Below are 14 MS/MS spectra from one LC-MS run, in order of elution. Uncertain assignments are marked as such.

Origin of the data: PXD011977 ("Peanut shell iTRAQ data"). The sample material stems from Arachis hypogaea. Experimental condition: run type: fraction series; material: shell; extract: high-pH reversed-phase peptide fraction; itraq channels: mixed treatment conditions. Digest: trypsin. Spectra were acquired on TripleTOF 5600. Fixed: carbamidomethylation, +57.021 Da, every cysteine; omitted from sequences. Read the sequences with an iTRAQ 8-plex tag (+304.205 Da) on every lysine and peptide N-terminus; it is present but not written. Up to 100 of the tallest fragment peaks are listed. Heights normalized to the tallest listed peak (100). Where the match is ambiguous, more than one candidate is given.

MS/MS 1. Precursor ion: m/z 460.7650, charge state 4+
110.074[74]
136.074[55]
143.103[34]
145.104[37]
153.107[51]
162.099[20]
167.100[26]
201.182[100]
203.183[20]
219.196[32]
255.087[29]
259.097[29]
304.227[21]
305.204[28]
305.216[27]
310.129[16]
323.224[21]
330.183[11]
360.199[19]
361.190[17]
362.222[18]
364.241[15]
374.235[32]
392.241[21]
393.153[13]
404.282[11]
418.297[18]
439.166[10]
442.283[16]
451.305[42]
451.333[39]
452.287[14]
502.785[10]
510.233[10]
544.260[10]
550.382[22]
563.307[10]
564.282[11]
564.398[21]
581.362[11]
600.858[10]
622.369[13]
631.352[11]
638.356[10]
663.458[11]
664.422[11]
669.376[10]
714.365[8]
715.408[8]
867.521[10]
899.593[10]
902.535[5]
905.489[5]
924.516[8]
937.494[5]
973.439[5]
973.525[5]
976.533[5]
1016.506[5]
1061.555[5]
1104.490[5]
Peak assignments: none
Suggested sequence: unassigned

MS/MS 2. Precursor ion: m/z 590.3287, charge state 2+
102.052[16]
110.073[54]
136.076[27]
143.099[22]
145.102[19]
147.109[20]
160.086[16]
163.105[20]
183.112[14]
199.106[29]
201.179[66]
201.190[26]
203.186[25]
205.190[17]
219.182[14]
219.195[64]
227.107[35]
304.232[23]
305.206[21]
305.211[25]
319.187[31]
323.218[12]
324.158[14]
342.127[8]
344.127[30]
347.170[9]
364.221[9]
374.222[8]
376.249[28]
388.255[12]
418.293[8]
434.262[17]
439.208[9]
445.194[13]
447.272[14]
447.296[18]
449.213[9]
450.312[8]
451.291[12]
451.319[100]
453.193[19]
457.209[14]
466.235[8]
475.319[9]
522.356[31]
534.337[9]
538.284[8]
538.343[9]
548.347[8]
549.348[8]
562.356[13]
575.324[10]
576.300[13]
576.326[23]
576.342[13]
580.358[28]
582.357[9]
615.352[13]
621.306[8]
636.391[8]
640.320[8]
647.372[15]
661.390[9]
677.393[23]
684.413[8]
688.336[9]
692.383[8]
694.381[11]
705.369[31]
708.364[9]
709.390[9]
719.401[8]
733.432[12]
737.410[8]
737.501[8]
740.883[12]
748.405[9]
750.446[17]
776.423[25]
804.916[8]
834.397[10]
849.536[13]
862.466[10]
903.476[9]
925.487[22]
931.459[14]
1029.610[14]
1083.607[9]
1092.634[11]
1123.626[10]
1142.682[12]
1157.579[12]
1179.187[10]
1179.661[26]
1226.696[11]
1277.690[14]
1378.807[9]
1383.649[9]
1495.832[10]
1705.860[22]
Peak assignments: none
Suggested sequence: no confident match

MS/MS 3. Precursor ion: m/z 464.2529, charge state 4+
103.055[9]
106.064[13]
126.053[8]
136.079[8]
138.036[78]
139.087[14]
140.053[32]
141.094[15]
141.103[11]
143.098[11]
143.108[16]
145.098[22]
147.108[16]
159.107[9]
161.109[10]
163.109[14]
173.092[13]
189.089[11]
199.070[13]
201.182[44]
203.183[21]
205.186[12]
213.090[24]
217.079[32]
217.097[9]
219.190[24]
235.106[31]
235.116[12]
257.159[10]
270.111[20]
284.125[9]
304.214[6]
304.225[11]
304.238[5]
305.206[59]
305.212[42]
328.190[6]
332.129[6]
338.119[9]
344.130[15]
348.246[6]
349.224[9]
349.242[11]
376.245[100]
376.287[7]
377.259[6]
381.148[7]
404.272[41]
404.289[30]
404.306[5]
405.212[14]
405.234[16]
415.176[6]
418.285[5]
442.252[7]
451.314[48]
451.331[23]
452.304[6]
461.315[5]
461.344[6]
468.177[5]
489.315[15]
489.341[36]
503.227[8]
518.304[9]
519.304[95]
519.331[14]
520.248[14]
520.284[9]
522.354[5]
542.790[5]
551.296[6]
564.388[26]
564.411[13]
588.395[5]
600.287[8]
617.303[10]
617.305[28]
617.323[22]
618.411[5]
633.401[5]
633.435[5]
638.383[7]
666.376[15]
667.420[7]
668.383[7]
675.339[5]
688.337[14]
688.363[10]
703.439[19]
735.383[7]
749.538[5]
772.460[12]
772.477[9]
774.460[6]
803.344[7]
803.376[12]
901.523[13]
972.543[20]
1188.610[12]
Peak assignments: 305.21 = cleaved tag; 348.25 = a1; 376.25 = b1; 451.31 = y1; 461.34 = a2; 489.34 = b2; 564.41 = y2; 588.40 = b3; 703.44 = b4; 774.46 = b5
Suggested sequence: ALVDAQEDSGLK
Match confidence: probable
Alternatives: none close

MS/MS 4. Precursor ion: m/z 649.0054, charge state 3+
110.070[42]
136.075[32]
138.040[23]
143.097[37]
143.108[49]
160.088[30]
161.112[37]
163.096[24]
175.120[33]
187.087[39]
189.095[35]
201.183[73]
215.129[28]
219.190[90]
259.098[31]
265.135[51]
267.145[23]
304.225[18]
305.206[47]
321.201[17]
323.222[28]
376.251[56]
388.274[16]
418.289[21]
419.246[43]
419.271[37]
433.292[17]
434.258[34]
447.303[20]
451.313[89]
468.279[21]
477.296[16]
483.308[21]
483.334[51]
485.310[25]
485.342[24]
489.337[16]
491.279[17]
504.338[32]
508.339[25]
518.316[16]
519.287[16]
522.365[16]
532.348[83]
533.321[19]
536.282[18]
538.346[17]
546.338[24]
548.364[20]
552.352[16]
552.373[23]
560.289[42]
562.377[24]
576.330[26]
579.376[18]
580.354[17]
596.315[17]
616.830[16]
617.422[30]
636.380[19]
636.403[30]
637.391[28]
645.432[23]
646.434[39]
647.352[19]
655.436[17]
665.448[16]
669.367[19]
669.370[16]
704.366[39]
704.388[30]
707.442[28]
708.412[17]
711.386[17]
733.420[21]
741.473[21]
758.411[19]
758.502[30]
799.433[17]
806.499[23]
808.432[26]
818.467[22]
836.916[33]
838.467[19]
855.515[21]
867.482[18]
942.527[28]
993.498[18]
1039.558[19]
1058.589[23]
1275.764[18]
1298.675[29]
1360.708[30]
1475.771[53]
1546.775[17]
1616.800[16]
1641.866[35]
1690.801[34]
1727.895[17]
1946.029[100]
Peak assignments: 110.07 = imm(H); 305.21 = cleaved tag; 419.25 = b1; 451.31 = y1; 518.32 = b2; 538.35 = y2; 637.39 = a3; 647.35 = b9²⁺; 704.37 = b10²⁺
Suggested sequence: NVFLSGM(+15.99)SHNSK
Match confidence: possible
Alternatives: AAVNQYGEGNWK (unlikely)

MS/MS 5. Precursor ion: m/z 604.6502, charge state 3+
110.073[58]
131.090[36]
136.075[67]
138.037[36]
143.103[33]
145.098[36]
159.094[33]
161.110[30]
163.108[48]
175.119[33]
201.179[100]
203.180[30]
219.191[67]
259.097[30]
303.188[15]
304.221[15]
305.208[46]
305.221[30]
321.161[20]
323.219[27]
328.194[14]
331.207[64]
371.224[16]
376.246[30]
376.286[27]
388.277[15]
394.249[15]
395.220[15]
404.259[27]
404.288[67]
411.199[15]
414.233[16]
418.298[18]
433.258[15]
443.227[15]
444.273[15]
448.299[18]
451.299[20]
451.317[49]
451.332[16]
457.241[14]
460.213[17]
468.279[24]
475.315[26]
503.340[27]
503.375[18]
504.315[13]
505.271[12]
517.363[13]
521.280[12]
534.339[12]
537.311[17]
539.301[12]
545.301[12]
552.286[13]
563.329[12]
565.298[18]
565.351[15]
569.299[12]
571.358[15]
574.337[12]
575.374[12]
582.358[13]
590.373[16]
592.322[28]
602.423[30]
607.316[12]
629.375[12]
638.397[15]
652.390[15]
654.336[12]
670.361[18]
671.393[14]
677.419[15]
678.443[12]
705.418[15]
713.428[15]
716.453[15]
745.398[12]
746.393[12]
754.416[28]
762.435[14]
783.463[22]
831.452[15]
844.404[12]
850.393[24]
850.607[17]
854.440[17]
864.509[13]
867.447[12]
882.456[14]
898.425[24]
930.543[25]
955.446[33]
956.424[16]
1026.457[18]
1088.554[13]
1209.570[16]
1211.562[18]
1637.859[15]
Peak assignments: 110.07 = imm(H); 136.08 = imm(Y); 175.12 = y1; 305.21 = cleaved tag; 331.21 = y3; 414.23 = y4-H2O; 457.24 = y8-NH3²⁺; 468.28 = b1; 521.28 = y9-NH3²⁺; 539.30 = b2; 552.29 = y5-NH3; 569.30 = y5; 582.36 = a3; 592.32 = b3-H2O; 670.36 = y6; 754.42 = b5; 783.46 = y7; 882.46 = b6; 930.54 = y8; 1637.86 = b13
Suggested sequence: YAAGSQFITHTVGR
Match confidence: probable
Alternatives: none close

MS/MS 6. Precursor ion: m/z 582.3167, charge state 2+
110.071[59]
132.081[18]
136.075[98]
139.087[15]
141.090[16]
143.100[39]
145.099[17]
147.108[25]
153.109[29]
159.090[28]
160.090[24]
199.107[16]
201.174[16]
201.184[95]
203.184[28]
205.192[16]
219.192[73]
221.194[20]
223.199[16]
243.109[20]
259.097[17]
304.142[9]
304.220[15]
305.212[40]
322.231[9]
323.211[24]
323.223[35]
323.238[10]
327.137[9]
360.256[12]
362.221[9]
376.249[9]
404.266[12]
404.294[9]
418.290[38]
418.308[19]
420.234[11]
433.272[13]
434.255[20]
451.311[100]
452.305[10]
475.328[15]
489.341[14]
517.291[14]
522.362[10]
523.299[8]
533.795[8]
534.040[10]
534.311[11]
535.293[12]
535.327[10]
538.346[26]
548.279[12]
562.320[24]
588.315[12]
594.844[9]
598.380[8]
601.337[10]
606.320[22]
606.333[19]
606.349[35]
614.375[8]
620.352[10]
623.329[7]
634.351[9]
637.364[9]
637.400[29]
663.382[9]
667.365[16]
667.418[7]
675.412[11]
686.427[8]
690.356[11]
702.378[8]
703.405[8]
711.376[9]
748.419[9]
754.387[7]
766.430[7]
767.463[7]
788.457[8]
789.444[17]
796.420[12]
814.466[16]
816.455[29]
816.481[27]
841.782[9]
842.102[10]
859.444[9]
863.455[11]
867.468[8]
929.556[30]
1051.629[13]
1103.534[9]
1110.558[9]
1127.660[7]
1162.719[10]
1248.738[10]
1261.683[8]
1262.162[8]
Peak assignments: none
Suggested sequence: unassigned

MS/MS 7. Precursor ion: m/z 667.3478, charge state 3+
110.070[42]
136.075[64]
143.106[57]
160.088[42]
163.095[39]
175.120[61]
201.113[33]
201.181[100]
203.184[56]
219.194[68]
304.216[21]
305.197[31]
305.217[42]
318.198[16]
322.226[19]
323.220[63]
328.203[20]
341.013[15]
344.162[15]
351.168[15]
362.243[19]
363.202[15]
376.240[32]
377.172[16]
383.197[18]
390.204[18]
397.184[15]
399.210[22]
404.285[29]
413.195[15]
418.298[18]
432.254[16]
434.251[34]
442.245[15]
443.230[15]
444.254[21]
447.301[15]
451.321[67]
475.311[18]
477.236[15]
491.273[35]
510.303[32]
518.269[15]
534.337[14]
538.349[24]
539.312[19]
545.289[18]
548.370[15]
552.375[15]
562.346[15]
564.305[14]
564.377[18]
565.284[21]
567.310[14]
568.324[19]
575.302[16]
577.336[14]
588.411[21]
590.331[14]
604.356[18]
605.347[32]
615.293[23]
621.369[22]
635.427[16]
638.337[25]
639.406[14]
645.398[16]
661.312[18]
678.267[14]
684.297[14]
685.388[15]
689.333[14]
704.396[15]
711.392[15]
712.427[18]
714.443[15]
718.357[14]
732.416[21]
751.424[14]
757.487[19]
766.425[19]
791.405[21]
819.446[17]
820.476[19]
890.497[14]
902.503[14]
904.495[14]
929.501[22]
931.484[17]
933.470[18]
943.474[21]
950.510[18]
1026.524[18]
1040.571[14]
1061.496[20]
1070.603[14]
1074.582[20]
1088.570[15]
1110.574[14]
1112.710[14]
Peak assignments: none
Suggested sequence: no peptide assigned

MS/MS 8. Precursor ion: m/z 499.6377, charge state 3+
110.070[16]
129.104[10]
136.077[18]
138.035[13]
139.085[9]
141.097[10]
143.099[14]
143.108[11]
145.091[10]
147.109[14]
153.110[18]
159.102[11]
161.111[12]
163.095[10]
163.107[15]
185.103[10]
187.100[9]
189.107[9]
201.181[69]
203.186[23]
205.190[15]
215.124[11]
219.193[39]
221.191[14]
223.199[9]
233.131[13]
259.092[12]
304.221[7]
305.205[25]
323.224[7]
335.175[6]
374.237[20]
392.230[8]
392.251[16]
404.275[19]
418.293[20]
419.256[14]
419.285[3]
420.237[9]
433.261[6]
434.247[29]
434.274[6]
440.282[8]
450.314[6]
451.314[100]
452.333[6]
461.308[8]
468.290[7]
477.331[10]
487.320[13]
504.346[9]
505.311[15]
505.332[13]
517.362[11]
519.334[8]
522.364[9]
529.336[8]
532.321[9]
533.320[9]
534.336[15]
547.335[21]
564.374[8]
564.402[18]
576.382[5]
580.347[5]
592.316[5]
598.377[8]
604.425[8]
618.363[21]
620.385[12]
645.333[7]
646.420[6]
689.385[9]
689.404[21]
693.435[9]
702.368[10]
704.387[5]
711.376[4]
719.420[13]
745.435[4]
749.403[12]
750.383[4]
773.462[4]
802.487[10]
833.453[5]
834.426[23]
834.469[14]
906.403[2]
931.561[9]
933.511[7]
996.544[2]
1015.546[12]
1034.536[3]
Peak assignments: 305.21 = cleaved tag; 434.25 = b1; 434.27 = y1-NH3; 440.28 = y4²⁺; 451.31 = y1; 519.33 = a2; 529.34 = b2-H2O; 532.32 = y6²⁺; 547.34 = b2; 564.40 = y2; 618.36 = b3; 693.44 = y3; 933.51 = b5
Suggested sequence: ELAWELK
Match confidence: likely
Alternatives: VLWTELK (unlikely)

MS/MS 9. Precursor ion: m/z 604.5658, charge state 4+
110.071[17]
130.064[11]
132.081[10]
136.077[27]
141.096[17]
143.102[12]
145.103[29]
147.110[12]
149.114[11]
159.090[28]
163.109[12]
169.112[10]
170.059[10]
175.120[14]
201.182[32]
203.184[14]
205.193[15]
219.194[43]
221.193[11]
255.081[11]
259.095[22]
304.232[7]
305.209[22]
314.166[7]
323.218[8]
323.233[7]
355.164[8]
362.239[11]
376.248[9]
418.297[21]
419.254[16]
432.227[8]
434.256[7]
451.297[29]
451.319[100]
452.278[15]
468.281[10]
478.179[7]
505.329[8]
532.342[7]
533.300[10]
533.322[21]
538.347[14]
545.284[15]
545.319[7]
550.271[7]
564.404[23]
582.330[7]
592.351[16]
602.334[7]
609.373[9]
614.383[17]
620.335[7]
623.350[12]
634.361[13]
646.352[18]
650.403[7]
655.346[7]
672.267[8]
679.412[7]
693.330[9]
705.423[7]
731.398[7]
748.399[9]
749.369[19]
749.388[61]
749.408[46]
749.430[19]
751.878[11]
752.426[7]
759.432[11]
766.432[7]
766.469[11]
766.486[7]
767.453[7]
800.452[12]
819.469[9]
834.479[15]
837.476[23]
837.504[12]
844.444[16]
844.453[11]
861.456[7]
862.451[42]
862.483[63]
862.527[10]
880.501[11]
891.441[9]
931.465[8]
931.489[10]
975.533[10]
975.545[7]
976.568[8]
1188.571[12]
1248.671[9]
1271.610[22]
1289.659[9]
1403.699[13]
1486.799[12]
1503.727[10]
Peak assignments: 110.07 = imm(H); 136.08 = imm(Y); 159.09 = imm(W); 305.21 = cleaved tag; 451.30 = a2; 451.32 = y1; 550.27 = b7-H2O²⁺; 592.35 = b3; 614.38 = y2; 646.35 = y13³⁺; 693.33 = b10-H2O²⁺; 751.88 = b11²⁺; 800.45 = y3; 844.44 = b5; 931.49 = b6; 1188.57 = b8; 1271.61 = b9-H2O; 1289.66 = b9; 1403.70 = b10
Suggested sequence: SSLHDSWATNVIWYK
Match confidence: probable
Alternatives: none close

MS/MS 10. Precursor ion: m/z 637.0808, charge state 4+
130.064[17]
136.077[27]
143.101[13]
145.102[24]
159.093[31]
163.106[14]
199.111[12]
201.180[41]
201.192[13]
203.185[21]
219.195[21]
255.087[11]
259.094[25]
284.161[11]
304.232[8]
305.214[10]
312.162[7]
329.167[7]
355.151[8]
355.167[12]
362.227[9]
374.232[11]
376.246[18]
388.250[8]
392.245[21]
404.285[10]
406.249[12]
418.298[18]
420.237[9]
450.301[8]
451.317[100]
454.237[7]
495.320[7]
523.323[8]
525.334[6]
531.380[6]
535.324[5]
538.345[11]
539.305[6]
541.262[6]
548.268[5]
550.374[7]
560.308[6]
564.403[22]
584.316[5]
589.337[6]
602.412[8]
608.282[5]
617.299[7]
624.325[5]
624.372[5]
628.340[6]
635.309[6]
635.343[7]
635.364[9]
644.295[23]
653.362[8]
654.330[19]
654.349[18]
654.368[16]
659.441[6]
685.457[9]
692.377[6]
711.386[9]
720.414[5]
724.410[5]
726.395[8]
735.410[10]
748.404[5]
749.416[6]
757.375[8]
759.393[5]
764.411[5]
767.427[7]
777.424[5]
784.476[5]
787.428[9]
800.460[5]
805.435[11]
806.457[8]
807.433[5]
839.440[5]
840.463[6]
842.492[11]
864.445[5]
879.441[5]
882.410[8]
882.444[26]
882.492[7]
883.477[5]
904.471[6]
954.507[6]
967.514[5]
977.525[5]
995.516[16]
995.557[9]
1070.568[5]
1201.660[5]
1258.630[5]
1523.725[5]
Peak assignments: 305.21 = cleaved tag; 362.23 = b1; 420.24 = y4²⁺; 451.32 = y1; 564.40 = y2; 635.31 = b4-H2O; 724.41 = y3; 787.43 = b12-H2O²⁺; 839.44 = y4; 954.51 = y5
Suggested sequence: GGSM(+15.99)RVLNIDNNDDCIK
Match confidence: likely
Alternatives: none close

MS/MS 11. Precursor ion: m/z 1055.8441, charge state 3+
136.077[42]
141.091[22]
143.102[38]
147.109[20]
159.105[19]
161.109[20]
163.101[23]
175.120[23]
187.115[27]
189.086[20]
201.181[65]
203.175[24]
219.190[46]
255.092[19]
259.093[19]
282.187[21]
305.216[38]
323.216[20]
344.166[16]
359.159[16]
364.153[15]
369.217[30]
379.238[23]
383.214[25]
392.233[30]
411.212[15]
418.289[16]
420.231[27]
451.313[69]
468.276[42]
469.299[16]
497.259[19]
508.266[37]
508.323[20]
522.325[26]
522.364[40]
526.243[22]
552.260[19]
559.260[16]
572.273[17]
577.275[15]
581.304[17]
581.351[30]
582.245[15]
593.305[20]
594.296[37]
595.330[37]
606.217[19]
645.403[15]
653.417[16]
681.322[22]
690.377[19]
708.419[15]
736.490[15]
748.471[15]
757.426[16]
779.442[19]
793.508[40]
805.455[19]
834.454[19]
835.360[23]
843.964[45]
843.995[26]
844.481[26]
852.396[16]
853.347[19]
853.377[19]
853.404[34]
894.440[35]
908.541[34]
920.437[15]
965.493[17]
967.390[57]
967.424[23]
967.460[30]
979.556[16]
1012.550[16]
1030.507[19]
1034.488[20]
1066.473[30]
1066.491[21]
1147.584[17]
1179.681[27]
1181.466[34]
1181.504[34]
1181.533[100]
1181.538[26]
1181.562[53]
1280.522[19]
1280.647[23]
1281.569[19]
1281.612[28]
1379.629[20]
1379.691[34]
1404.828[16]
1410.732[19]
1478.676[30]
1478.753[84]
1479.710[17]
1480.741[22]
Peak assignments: none
Suggested sequence: no peptide assigned

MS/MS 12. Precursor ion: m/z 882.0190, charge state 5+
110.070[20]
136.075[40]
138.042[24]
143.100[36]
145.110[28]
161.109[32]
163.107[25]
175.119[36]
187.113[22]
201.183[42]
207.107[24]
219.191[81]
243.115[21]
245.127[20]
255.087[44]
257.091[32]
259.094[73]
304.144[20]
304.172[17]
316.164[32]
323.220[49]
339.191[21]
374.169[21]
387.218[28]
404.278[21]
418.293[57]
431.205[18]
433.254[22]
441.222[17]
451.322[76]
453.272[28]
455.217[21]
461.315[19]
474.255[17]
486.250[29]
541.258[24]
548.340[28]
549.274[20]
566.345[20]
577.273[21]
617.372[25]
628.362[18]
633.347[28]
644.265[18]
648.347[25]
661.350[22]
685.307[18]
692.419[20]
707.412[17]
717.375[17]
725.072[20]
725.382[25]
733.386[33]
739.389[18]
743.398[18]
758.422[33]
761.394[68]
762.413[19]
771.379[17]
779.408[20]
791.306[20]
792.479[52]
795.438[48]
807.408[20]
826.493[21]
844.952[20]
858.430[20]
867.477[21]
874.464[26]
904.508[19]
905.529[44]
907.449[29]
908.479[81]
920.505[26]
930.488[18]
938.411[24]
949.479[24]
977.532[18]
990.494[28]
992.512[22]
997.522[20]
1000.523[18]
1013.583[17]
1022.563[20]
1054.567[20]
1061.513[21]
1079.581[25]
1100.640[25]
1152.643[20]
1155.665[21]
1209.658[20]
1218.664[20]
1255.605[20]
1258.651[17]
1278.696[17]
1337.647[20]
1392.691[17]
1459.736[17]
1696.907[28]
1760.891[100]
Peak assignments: none
Suggested sequence: no reliable match

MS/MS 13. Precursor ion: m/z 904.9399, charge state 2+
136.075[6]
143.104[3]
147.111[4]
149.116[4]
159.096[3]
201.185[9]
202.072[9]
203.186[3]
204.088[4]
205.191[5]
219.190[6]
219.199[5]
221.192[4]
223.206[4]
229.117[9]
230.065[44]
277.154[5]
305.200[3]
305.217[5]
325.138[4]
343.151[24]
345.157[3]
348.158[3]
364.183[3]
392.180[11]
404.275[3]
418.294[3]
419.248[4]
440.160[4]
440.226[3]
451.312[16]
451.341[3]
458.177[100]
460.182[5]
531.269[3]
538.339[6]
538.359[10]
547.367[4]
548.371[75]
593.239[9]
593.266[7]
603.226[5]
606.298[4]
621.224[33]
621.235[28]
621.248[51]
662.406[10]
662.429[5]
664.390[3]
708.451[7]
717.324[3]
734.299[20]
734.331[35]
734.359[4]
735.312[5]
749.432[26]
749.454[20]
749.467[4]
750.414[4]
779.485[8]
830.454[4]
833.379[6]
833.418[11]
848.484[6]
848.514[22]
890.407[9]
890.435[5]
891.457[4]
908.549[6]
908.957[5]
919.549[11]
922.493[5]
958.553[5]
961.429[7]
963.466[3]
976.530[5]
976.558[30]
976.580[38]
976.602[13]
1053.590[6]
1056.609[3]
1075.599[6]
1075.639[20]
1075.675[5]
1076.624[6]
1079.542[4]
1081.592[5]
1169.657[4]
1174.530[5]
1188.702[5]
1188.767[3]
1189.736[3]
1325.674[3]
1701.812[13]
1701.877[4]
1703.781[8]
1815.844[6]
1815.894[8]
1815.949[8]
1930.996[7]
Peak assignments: none
Suggested sequence: no confident match

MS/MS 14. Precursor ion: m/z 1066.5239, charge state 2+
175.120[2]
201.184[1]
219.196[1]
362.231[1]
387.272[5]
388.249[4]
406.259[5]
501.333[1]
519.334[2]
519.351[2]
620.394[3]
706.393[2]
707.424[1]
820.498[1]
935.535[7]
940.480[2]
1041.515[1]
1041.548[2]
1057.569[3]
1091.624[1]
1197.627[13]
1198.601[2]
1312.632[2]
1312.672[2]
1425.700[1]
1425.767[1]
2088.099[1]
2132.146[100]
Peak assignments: none
Suggested sequence: no confident match